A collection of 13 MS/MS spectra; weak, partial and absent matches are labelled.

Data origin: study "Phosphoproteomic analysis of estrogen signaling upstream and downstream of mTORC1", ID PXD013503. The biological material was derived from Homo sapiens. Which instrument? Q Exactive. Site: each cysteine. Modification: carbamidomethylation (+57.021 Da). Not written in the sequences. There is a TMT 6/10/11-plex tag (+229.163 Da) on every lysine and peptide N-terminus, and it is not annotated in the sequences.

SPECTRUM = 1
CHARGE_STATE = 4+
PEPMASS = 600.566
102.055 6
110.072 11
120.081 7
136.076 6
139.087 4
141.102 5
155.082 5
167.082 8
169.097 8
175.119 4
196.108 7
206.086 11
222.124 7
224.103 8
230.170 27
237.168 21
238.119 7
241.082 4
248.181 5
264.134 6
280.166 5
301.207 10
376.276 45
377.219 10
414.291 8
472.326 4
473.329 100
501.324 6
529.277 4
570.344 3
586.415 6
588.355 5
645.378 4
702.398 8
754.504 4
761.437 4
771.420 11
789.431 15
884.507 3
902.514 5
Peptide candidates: none found

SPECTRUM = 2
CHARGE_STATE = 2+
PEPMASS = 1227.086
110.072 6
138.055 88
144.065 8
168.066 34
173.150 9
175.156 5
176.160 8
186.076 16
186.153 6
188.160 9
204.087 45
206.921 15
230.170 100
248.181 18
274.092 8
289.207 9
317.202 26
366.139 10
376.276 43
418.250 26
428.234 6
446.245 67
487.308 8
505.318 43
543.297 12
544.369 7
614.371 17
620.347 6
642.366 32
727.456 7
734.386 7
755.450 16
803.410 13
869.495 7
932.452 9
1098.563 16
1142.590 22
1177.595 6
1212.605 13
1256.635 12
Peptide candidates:
#1 SEPVINNDNPLES[Phospho]NDEK at M+1 (99%)
Chemical formula: C94[13C]8H165N24[15N]2O41P
Assigned peaks: {"230.170": "tag ion", "289.207": "a1", "317.202": "b1", "376.276": "y1", "418.250": "a2", "428.234": "b2-H2O", "446.245": "b2", "487.308": "y2-H2O", "505.318": "y2", "543.297": "b3", "614.371": "a4", "620.347": "y3", "642.366": "b4", "727.456": "a5", "734.386": "y4", "755.450": "b5", "803.410": "y5-H3PO4", "869.495": "b6", "932.452": "y6-H3PO4", "1098.563": "b8", "1142.590": "y8-H3PO4", "1177.595": "precursor-H3PO4 2+", "1212.605": "b9", "1256.635": "y9-H3PO4"}

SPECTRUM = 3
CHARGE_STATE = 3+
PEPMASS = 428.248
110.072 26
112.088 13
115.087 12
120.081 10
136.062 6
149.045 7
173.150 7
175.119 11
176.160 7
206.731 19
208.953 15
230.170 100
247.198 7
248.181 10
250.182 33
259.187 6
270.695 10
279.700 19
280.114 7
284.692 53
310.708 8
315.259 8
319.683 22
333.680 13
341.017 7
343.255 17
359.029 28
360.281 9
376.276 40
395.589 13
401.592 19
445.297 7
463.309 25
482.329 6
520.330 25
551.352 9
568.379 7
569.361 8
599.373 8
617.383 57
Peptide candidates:
#1 LRS[Phospho]PGSK (98%)
Chemical formula: C47[13C]8H98N13[15N]2O17P
Assigned peaks: {"112.088": "imm. R-NH3", "230.170": "tag ion", "250.182": "b2 2+", "284.692": "b3-H3PO4 2+", "315.259": "a1", "333.680": "b3 2+", "343.255": "b1", "376.276": "y1", "395.589": "precursor-H3PO4 3+", "445.297": "y2-H2O", "463.309": "y2", "482.329": "b2-NH3", "520.330": "y3", "568.379": "b3-H3PO4", "599.373": "y4-H2O", "617.383": "y4"}

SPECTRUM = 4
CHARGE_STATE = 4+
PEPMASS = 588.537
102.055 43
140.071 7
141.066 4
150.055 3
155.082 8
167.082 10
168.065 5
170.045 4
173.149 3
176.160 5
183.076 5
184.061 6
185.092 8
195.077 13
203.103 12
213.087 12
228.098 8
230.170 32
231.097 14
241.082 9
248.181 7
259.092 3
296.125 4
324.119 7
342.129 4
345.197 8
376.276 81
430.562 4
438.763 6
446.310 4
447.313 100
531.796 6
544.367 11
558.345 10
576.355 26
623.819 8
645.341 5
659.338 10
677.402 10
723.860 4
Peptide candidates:
#1 DSSKGEDS[Phospho]AEETEAK at M+1 (90%)
Chemical formula: C85[13C]12H160N20[15N]3O41P
Assigned peaks: {"102.055": "imm. E", "203.103": "internal ET-CO", "213.087": "internal ET-H2O", "230.170": "tag ion", "231.097": "internal ET", "241.082": "internal EE-H2O", "259.092": "internal EE", "345.197": "b1", "376.276": "y1", "438.763": "b4 2+", "447.313": "y2", "531.796": "b6 2+", "558.345": "y3-H2O", "576.355": "y3", "623.819": "b8-H3PO4 2+", "659.338": "b9-H3PO4 2+", "677.402": "y4", "723.860": "b10-H3PO4 2+"}

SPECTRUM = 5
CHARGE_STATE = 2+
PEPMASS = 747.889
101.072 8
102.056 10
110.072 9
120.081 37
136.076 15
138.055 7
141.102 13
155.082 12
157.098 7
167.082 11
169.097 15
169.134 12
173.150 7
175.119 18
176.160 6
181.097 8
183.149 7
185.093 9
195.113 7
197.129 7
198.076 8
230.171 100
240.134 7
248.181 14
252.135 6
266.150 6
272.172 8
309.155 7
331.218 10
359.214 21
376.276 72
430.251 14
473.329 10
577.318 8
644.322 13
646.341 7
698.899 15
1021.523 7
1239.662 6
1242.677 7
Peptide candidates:
#1 EAFS[Phospho]LFDK (90%)
Chemical formula: C61[13C]8H106N11[15N]2O21P
Assigned peaks: {"102.056": "imm. E", "120.081": "imm. F", "230.171": "tag ion", "331.218": "a1", "359.214": "b1", "376.276": "y1", "430.251": "b2", "577.318": "b3", "646.341": "b4-H3PO4", "698.899": "precursor-H3PO4 2+", "1021.523": "b7-H3PO4"}

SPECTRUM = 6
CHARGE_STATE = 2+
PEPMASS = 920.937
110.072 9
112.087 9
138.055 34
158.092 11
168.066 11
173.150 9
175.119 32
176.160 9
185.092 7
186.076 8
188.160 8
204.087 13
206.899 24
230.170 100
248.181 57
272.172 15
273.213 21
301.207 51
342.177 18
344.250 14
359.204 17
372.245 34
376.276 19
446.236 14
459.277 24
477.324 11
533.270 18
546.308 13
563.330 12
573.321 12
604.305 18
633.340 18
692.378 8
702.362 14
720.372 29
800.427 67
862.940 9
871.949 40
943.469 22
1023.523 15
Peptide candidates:
#1 AASSSSPGS[Phospho]PVASSPSR (98%)
Chemical formula: C69[13C]4H123N21[15N]O31P
Assigned peaks: {"112.087": "imm. R-NH3", "158.092": "y1-NH3", "175.119": "y1", "185.092": "internal SP", "230.170": "tag ion", "273.213": "a1", "301.207": "b1", "342.177": "y3-NH3", "344.250": "a2", "359.204": "y3", "372.245": "b2", "446.236": "y4", "459.277": "b3", "533.270": "y5", "546.308": "b4", "604.305": "y6", "633.340": "b5", "692.378": "a6", "702.362": "b6-H2O", "720.372": "b6", "800.427": "y8", "871.949": "precursor-H3PO4 2+", "943.469": "b9-H3PO4", "1023.523": "y11-H3PO4"}

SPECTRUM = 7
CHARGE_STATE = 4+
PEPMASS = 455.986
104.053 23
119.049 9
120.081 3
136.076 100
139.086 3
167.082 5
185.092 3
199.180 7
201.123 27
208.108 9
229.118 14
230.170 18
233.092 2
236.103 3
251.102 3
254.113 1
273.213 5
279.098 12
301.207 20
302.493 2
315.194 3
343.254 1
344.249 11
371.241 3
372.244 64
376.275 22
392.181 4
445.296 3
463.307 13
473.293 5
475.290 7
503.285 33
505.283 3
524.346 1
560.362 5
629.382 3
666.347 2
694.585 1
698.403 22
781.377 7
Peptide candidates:
#1 AAMYDIISS[Phospho]PSK (95%)
Chemical formula: C72[13C]8H132N15[15N]2O26PS
Assigned peaks: {"104.053": "imm. M", "136.076": "imm. Y", "167.082": "internal PS-H2O", "185.092": "internal PS", "201.123": "internal IS", "229.118": "internal DI", "230.170": "tag ion", "251.102": "internal YD-CO", "273.213": "a1", "279.098": "internal YD", "301.207": "b1", "315.194": "y4-H3PO4 2+", "344.249": "a2", "372.244": "b2", "376.275": "y1", "392.181": "internal YDI", "445.296": "y2-H2O", "463.307": "y2", "475.290": "a3", "503.285": "b3", "560.362": "y3", "629.382": "y4-H3PO4", "666.347": "b4", "781.377": "b5"}

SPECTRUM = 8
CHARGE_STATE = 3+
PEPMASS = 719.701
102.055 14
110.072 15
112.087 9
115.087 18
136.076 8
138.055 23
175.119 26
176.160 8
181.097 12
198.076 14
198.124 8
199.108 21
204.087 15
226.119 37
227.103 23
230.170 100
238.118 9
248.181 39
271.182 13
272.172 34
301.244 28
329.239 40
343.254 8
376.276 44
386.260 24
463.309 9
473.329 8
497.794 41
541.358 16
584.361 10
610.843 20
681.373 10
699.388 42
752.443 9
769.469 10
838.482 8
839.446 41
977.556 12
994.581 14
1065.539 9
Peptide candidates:
#1 VGPTDGT[Phospho]PEPQVELRPR (99%)
Chemical formula: C87[13C]4H151N25[15N]O32P
Assigned peaks: {"102.055": "imm. E", "112.087": "imm. R-NH3", "175.119": "y1", "181.097": "internal PT-H2O", "198.124": "internal PQ-CO", "199.108": "internal PT", "226.119": "internal PQ", "227.103": "internal PE", "230.170": "tag ion", "271.182": "y4 2+", "272.172": "y2", "301.244": "a1", "329.239": "b1", "386.260": "b2", "497.794": "y8 2+", "541.358": "y4", "584.361": "b4", "610.843": "y10 2+", "681.373": "b5-H2O", "699.388": "b5", "752.443": "y6-NH3", "769.469": "y6", "839.446": "b7-H3PO4", "977.556": "y8-NH3", "994.581": "y8", "1065.539": "b9-H3PO4"}

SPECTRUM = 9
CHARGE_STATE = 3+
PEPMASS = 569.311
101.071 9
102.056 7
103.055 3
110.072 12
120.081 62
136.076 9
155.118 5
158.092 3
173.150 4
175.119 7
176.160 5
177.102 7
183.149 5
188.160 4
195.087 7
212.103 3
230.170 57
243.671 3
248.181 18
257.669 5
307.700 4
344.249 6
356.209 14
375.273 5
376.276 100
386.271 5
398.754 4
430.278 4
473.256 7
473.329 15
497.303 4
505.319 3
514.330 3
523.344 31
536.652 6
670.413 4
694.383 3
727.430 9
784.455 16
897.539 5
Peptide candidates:
#1 RQQS[Phospho]LGGFFK (99%)
Chemical formula: C69[13C]8H123N18[15N]2O21P
Assigned peaks: {"101.071": "imm. Q", "120.081": "imm. F", "230.170": "tag ion", "257.669": "b2 2+", "356.209": "b4-H3PO4 2+", "376.276": "y1", "386.271": "b1", "497.303": "b2-NH3", "514.330": "b2", "523.344": "y2", "536.652": "precursor-H3PO4 3+", "670.413": "y3", "727.430": "y4", "784.455": "y5", "897.539": "y6"}

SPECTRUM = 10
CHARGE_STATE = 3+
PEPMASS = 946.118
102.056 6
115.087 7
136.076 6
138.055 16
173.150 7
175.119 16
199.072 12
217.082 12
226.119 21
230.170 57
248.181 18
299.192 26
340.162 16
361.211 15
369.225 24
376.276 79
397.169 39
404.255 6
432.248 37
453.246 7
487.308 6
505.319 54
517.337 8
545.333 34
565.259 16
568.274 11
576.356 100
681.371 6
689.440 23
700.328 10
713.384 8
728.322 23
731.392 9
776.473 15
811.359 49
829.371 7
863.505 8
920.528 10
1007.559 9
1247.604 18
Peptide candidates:
#1 S[Phospho]PAYTPQNLDSESESGSSIAEK at M+1 (98%)
Chemical formula: C111[13C]8H190N27[15N]2O48P
Assigned peaks: {"102.056": "imm. E", "136.076": "imm. Y", "199.072": "internal SE-H2O", "217.082": "internal SE", "226.119": "internal PQ", "230.170": "tag ion", "340.162": "internal PQN", "376.276": "y1", "397.169": "b1", "453.246": "internal PQNL", "487.308": "y2-H2O", "505.319": "y2", "565.259": "b3", "568.274": "internal PQNLD", "576.356": "y3", "689.440": "y4", "700.328": "a4", "728.322": "b4", "731.392": "b5-H3PO4", "776.473": "y5", "811.359": "b5-H2O", "829.371": "b5", "863.505": "y6", "920.528": "y7", "1007.559": "y8"}

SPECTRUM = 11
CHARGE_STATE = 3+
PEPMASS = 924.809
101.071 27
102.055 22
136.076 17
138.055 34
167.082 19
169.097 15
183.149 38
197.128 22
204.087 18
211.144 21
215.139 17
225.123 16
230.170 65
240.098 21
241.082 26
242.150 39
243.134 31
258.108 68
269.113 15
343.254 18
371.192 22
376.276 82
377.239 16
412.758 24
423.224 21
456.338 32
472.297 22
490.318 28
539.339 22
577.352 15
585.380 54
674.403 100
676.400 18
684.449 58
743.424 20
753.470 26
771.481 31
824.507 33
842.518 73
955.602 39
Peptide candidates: unassigned

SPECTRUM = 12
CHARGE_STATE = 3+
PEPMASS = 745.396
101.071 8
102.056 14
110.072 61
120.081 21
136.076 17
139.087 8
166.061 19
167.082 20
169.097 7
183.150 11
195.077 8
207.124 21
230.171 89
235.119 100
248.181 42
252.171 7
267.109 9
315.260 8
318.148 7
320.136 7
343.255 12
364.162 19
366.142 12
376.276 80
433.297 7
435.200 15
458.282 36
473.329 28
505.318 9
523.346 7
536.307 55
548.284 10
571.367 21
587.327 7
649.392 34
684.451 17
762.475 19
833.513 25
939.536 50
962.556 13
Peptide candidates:
#1 IDLLAS[Phospho]DPHEALICK at M+1 (99%)
Chemical formula: C90[13C]8H164N21[15N]2O31PS
Assigned peaks: {"102.056": "imm. E", "110.072": "imm. H", "207.124": "internal PH-CO", "230.171": "tag ion", "235.119": "internal PH", "267.109": "internal HE", "315.260": "a1", "343.255": "b1", "364.162": "internal PHE", "376.276": "y1", "435.200": "internal PHEA", "458.282": "b2", "536.307": "y2", "548.284": "internal PHEAL", "571.367": "b3", "587.327": "b9-H3PO4 2+", "649.392": "y3", "684.451": "b4", "762.475": "y4", "833.513": "y5", "939.536": "b7-H3PO4", "962.556": "y6"}

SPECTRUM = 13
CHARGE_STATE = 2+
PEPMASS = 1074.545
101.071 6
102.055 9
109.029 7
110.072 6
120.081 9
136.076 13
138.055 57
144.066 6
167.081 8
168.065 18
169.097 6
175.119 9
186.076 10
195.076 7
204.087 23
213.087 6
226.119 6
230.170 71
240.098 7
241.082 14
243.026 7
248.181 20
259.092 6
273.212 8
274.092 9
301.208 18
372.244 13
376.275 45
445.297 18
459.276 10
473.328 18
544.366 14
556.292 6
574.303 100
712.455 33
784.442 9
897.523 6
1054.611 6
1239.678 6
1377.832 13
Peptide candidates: none found